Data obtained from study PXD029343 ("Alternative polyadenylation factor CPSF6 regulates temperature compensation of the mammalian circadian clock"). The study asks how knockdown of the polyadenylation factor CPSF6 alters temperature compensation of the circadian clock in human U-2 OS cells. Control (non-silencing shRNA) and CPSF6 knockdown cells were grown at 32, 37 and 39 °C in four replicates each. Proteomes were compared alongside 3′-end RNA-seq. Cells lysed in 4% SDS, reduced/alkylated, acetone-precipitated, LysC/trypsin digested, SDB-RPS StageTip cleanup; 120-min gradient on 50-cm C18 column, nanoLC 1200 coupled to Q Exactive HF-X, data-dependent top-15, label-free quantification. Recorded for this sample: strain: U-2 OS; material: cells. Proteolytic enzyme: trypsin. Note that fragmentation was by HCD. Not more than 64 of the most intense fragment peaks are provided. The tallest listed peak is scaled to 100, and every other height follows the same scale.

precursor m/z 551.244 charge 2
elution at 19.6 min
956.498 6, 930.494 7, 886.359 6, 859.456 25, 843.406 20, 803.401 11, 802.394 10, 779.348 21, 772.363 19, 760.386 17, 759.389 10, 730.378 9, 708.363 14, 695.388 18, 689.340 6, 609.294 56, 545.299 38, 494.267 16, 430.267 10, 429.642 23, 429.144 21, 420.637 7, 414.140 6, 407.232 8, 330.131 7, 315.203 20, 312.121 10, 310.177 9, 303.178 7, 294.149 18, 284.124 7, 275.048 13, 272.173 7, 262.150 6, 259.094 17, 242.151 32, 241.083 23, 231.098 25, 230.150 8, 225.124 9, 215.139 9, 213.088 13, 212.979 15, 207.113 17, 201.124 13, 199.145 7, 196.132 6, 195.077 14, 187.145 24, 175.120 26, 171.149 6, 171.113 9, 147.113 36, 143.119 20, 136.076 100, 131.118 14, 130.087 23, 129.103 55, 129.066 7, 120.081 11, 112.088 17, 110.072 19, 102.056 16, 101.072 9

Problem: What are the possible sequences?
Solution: EEAYN[Deamidated]SLM[Oxidation]K
Assignment confidence: 99%

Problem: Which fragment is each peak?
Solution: 102.056 a(1), 129.103 y(1)-H2O, 130.087 y(1)-NH3, 136.076 imm. Y, 147.113 y(1), 230.150 y(2)-CH4SO, 231.098 a(2), 241.083 b(2)-H2O, 259.094 b(2), 294.149 y(2), 312.121 b(3)-H2O, 330.131 b(3), 407.232 y(3), 430.267 y(4)-CH4SO, 494.267 y(4), 545.299 y(5)-CH4SO, 609.294 y(5), 708.363 y(6)-CH4SO, 772.363 y(6)

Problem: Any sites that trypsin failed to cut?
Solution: It has none.

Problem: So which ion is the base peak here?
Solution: m/z 136.076 is due to imm. Y, that is, the immonium ion of tyrosine.